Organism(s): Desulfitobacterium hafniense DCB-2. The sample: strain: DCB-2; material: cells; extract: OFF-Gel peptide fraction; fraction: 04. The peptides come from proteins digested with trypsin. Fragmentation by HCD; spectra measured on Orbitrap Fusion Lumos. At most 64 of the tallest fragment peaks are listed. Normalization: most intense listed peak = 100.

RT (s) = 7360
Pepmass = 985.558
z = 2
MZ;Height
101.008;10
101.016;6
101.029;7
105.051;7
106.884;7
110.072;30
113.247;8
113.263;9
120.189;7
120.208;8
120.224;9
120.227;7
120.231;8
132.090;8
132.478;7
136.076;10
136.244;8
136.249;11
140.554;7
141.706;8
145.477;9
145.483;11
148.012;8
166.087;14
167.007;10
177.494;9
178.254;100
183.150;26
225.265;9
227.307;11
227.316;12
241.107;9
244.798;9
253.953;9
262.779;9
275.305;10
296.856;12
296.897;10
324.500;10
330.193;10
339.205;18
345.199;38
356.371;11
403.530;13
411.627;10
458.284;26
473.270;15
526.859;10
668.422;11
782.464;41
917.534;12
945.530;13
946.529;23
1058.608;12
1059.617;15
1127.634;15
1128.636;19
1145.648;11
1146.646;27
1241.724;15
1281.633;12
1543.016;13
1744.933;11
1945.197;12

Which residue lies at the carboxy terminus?
F = phenylalanine.

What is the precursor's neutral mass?
1969.101 Da. Working: subtract the proton mass 1.00728 from the m/z, then multiply by 2.

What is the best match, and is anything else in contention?
1. [TMT6plex]-DLPINYLSLHPLQAF (prob. 0.99)

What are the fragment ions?
782.46 b5
345.20 b1
110.07 immonium H
458.28 b2
1128.64 b8-H2O M+1
339.21 int. PLQ
1127.63 b8-H2O
1059.62 b7 M+1
166.09 y1
945.53 b6
1058.61 b7
917.53 a6
668.42 b4
1145.65 b8
136.08 immonium Y

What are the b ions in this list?
b1, b2, b4, b5, b6, b7 and b8.